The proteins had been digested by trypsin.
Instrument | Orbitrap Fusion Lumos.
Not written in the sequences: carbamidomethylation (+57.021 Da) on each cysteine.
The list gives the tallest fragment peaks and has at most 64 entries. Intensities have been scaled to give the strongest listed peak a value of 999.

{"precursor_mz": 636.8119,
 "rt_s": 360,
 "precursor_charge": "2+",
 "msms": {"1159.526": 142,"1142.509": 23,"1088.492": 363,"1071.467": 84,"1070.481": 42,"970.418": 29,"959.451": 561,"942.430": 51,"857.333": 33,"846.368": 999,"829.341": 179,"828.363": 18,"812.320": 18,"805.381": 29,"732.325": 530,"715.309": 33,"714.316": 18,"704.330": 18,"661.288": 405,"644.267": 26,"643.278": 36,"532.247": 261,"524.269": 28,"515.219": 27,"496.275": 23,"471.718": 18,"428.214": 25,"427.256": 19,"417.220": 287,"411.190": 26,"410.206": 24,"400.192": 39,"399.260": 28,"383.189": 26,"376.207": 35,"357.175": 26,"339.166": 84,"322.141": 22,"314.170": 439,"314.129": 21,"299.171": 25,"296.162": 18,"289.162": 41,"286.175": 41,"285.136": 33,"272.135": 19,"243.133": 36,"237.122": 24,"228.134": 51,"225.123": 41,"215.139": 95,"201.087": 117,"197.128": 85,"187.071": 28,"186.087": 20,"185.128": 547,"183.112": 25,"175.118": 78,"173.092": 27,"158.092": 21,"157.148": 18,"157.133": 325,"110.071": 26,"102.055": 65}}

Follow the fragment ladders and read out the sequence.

The neutral mass calculated from the precursor m/z 636.8119 and charge 2+ is 1271.609 Da.

Take water plus a proton (19.018) as the start and read the y series from the C-terminus:
y1 175.118: +156.100 = R
y2 289.162: +114.044 = N
y3 417.220: +128.058 = Q
y4 532.247: +115.027 = D
y5 661.288: +129.041 = E
y6 732.325: +71.037 = A
y7 846.368: +114.043 = N
y8 959.451: +113.083 = L/I
y9 1088.492: +129.041 = E
y10 1159.526: +71.034 = A
Mass difference, last y ion to MH+: 113.09 = L/I

b ladder as read from the N-terminus, with a proton (1.007) as the base:
b2 185.128: +184.121 = a gap that could be A + L/I
b3 314.170: +129.042 = E
b4 427.256: +113.086 = L/I

Record: peptide LAELNAEDQNR, matched; mass 1271.611 Da, calculated. Telling L from I takes more than these masses.

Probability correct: 0.99
Peak annotations:
- imm E, 102.055
- a2, 157.133
- y1-NH3, 158.092
- internal-AE-CO, 173.092
- y1, 175.118
- b2, 185.128
- internal-NA, 186.087
- internal-AE, 201.087
- internal-EL-CO, 215.139
- internal-EL-H2O, 225.123
- internal-LN, 228.134
- internal-EL, 243.133
- y2-NH3, 272.135
- a3, 286.175
- y2, 289.162
- b3-H2O, 296.162
- internal-LNA, 299.171
- b3, 314.170
- y5-H2O 2+, 322.141
- internal-ELN-H2O, 339.166
- internal-ELN, 357.175
- a4, 399.260
- y3-NH3, 400.192
- y3, 417.220
- b4, 427.256
- internal-AELN, 428.214
- y8-NH3 2+, 471.718
- y4-NH3, 515.219
- b5-NH3, 524.269
- y4, 532.247
- y5-H2O, 643.278
- y5-NH3, 644.267
- y5, 661.288
- y6-H2O, 714.316
- y6, 732.325
- y7-H2O, 828.363
- y7-NH3, 829.341
- y7, 846.368
- y8-NH3, 942.430
- y8, 959.451
- y9-H2O, 1070.481
- y9-NH3, 1071.467
- y9, 1088.492
- y10-NH3, 1142.509
- y10, 1159.526